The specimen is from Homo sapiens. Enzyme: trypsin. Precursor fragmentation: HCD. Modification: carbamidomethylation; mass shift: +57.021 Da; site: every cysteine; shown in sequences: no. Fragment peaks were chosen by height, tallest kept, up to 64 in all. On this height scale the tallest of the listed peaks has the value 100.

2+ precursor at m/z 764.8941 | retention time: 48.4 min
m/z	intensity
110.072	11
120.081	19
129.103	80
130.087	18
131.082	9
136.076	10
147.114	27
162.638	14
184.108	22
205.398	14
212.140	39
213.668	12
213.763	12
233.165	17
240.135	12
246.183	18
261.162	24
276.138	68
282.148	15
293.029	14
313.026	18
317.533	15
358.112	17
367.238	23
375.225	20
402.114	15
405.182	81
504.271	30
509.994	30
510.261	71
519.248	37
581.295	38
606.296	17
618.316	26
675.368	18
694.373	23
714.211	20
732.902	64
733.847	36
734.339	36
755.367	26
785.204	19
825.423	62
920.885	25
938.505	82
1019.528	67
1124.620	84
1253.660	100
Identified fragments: 147.114 y1, 510.261 y4, 581.295 y5, 694.373 y6, 825.423 y7, 938.505 y8, 1124.620 y10, 1253.660 y11, 276.138 b2, 405.182 b3, 1019.528 b9, 129.103 y1-H2O, 130.087 y1-NH3, 212.140 b2-CH4SO, 618.316 b11-H2O++, 120.081 F immonium
Proposed sequence: M[+15.9949]KESVLMLASFEK - very strong, 99%
Modified residues: oxidation on M1
Mass error: +3.9 ppm
Cleavages seen: 8 of 12
Species: Homo sapiens
Observed mass: 1527.774 Da
Order taken from the database: M1-K2, S4-V5, S10-E12